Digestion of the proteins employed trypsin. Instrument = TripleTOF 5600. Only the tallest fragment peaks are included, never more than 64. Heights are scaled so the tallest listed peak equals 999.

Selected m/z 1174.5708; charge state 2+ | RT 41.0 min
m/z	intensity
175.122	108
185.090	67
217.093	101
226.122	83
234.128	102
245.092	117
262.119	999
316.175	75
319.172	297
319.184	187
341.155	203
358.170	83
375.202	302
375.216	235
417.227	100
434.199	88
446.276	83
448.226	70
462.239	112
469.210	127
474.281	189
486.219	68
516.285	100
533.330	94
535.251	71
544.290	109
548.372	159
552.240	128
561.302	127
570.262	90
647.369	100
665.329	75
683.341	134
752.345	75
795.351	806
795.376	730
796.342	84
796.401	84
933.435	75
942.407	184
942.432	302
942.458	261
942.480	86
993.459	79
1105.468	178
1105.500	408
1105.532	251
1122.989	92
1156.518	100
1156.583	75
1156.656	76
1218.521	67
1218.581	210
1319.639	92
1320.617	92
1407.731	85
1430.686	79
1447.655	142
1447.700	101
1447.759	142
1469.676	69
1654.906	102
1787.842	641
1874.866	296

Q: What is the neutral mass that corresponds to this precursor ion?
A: 2347.127 Da [(m/z − 1.00728) × 2].

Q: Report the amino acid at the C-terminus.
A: Arginine [R].

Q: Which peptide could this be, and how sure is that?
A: FNIVSPGADQTIYFPYTDGSR, 99%

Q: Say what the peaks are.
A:
  175.12 y1
  185.09 SP internal
  234.13 a2
  245.09 b2-NH3
  262.12 b2
  319.17 y3
  358.17 b3-NH3
  375.20 b3
  434.20 y4
  535.25 y5
  561.30 b5
  795.35 y7
  942.43 y8
  1105.50 y9
  1218.58 y10
  1319.64 y11
  1430.69 y12-NH3
  1447.70 y12
  1787.84 y16
  1874.87 y17

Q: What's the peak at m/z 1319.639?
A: m/z 1319.639, ion y11, the last 11 residues (TIYFPYTDGSR), charge 1+.